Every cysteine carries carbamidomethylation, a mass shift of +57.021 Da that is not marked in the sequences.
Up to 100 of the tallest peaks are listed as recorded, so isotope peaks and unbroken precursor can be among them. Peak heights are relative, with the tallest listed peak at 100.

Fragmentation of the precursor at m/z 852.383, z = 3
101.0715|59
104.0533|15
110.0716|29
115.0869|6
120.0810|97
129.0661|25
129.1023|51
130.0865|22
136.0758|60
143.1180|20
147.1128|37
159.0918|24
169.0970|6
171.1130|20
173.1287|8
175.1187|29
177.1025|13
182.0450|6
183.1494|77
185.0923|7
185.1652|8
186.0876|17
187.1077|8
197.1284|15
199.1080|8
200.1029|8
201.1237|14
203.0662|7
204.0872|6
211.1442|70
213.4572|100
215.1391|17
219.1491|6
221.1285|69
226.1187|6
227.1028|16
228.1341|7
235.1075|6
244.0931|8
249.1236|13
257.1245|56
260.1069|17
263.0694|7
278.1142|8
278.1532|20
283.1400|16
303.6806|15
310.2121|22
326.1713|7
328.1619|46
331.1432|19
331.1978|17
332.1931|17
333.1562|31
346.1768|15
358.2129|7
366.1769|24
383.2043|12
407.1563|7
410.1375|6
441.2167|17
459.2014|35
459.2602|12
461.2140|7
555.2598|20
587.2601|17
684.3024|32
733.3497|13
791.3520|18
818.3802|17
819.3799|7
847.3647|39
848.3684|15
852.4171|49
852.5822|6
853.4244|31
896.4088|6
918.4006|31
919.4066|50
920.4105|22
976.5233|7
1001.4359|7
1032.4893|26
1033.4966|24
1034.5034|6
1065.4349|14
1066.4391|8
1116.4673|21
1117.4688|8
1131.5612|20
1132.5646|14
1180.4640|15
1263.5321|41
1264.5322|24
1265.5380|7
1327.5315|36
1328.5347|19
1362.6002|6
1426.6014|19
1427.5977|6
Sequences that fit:
  GAQAMQFGQPLVFDM[Oxidation]AYENYMK - 99%
Mods: oxidation on M15
Formula: C114H167N27O34S3
Matched intensity: 52%
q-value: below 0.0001
Source protein: tRNA methyltransferase 10 homolog C (TRMT10C, Q7L0Y3)
Marked peaks: 101.0715 -> a2; 104.0533 -> imm(M); 120.0810 -> imm(F); 129.0661 -> b2; 129.1023 -> y1-H2O; 130.0865 -> y1-NH3; 136.0758 -> imm(Y); 147.1128 -> y1; 257.1245 -> b3; 278.1532 -> y2; 283.1400 -> int. GQP; 310.2121 -> int. PLV; 328.1619 -> b4; 331.1432 -> int. QAM; 333.1562 -> int. QFG; 407.1563 -> int. YEN; 410.1375 -> int. FDM[Oxidation]; 441.2167 -> y3; 459.2014 -> b5; 461.2140 -> int. QFGQ; 555.2598 -> y4; 587.2601 -> b6; 684.3024 -> y5; 791.3520 -> b8; 847.3647 -> y6; 848.3684 -> y6+i; 918.4006 -> y7; 919.4066 -> b9; 920.4105 -> b9+i; 1001.4359 -> y8-CH4SO; 1065.4349 -> y8; 1066.4391 -> y8+i; 1116.4673 -> y9-CH4SO; 1117.4688 -> y9-CH4SO+i; 1180.4640 -> y9; 1263.5321 -> y10-CH4SO; 1264.5322 -> y10-CH4SO+i; 1265.5380 -> y10-CH4SO+2i; 1327.5315 -> y10; 1328.5347 -> y10+i; 1362.6002 -> y11-CH4SO; 1426.6014 -> y11; 1427.5977 -> y11+i

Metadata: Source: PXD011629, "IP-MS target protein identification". Conditions of this sample: material: SDS-PAGE gel band of immunoprecipitate; treatment: immunoprecipitation with monoclonal antibody; extract: antibody pull-down, in-gel digest. The protein sample was treated with trypsin for digestion. MS/MS fragmentation: HCD.